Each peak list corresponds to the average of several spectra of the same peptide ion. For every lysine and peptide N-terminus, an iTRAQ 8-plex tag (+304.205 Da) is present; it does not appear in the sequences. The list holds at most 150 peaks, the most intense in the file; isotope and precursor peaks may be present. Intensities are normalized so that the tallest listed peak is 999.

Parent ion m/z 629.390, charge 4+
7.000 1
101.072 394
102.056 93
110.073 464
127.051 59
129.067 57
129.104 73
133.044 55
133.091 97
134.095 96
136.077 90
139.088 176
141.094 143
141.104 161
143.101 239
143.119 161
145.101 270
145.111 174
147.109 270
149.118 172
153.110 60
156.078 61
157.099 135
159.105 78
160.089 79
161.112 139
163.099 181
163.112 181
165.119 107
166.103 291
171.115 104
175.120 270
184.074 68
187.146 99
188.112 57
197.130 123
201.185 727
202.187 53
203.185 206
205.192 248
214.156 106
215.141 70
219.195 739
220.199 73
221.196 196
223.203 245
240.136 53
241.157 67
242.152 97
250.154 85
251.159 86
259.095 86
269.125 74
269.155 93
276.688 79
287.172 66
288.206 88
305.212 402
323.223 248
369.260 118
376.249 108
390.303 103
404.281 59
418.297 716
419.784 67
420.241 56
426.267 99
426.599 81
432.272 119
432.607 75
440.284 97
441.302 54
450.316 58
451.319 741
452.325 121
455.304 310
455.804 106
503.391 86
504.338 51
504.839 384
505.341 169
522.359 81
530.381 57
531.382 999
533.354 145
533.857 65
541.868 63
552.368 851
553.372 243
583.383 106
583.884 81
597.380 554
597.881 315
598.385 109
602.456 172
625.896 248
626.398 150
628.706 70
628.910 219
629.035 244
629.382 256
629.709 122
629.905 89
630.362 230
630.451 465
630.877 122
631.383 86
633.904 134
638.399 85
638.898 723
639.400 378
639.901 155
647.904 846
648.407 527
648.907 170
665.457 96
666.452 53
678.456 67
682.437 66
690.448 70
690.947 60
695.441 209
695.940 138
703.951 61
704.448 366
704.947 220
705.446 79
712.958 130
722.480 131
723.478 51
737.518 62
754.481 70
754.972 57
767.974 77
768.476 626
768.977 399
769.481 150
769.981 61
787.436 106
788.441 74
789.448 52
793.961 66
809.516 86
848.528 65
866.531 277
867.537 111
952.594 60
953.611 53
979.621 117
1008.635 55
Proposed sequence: KTAVGQTIQIGSGITK
Assignment confidence: firm
Modifications: only the fixed ones; Source protein: Cell division protein FtsZ (ftsZ, P0A9A6); Organism: Escherichia coli; Residues the ladder does not order: none
Fragment assignments: 451.32 -> y1; 552.37 -> y2; 276.69 -> y2^2; 665.46 -> y3; 722.48 -> y4; 809.52 -> y5; 866.53 -> y6; 979.62 -> y7; 737.52 -> b1; 369.26 -> b1^2; 419.78 -> b2^2; 455.30 -> b3^2; 504.84 -> b4^2; 533.35 -> b5^2; 597.38 -> b6^2; 647.90 -> b7^2; 704.45 -> b8^2; 768.48 -> b9^2; 848.53 -> y6-H2O; 638.90 -> b7-H2O^2; 695.44 -> b8-H2O^2; 101.07 -> imm(Q); 305.21 -> intact tag; 452.33 -> y1 isotope; 455.80 -> b3^2 isotope; 505.34 -> b4^2 isotope; 533.86 -> b5^2 isotope; 553.37 -> y2 isotope; 597.88 -> b6^2 isotope; 598.39 -> b6^2 2nd isotope; 639.40 -> b7-H2O^2 isotope; 639.90 -> b7-H2O^2 2nd isotope; 648.41 -> b7^2 isotope; 648.91 -> b7^2 2nd isotope; 666.45 -> y3 isotope; 695.94 -> b8-H2O^2 isotope; 704.95 -> b8^2 isotope; 705.45 -> b8^2 2nd isotope; 723.48 -> y4 isotope; 768.98 -> b9^2 isotope; 769.48 -> b9^2 2nd isotope; 769.98 -> b9^2 3rd isotope; 867.54 -> y6 isotope

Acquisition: Species sampled: Escherichia coli. The fragmentation method was HCD.